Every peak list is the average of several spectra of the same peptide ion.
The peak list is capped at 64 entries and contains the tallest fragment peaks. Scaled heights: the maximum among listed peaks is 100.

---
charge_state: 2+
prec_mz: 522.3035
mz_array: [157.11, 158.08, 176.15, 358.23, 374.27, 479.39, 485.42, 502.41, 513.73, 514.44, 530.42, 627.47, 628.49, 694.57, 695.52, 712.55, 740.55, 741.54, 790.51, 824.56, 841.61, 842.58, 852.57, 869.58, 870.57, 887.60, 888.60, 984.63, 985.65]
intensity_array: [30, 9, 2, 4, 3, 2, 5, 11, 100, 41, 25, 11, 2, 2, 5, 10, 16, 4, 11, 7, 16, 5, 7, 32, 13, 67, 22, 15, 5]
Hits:
  RPYIPLER	0.99
PTMs: none | Elemental formula: C48H78N14O12 | Theoretical neutral mass: 1042.5924 Da | Intensity explained: 83% | Cleavages seen: 5 of 7 | Source protein: ATP synthase subunit gamma, chloroplastic (P0C1M0) | Position in protein: 165-172
Explained peaks: 514.44 [y4], 790.51 [y6], 887.60 [y7], 530.42 [b4], 740.55 [b6], 869.58 [b7], 157.11 [y1-H2O], 852.57 [b7-NH3], 502.41 [a4], 712.55 [a6], 841.61 [a7], 627.47 [y5 or b5], 513.73 [precursor-H2O(2+)], 741.54 [b6+i], 888.60 [y7+i]

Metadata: Biological source: Zea mays. Note that fragmentation was by HCD. Fragment masses are of low resolution, good to about 0.5 m/z.